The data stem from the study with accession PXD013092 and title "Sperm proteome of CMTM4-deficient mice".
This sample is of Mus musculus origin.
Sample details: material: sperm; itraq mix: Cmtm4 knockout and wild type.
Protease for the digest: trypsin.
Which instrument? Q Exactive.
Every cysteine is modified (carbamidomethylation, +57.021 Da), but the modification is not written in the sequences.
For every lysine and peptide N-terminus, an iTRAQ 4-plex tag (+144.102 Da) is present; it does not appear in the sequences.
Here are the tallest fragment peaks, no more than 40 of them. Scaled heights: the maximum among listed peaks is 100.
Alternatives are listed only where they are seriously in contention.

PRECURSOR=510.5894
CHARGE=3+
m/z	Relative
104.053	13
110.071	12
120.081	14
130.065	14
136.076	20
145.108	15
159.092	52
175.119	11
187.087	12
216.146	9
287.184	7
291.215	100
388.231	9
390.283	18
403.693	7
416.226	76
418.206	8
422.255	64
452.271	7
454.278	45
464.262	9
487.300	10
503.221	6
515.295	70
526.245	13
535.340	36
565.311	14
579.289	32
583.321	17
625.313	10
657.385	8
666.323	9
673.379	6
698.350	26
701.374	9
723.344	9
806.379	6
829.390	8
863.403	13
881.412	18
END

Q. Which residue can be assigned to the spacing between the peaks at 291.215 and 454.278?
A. Spacing 163.063 -> tyrosine (Y), residue mass 163.063.

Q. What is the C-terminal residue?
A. Lysine [K].

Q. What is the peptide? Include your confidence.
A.
#1 AAEVWMDEYK - 99%

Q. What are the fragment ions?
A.
291.215 → y1
416.226 → b3
515.295 → b4
159.092 → Imm-W
454.278 → y2
698.350 → y4
136.076 → Imm-Y
583.321 → y3
145.108 → whole tag
565.311 → y3-H2O
104.053 → Imm-M
487.300 → a4
701.374 → b5
388.231 → a3
216.146 → b1
829.390 → y5
287.184 → b2
673.379 → a5

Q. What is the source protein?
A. Polypeptide N-acetylgalactosaminyltransferase 4 (Galnt4, O08832), residues 382 to 391 (shared; other genes: 1).

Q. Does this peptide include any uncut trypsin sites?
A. Zero missed sites.

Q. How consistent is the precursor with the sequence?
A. Calculated m/z 510.5898 implies an error of -0.8 ppm.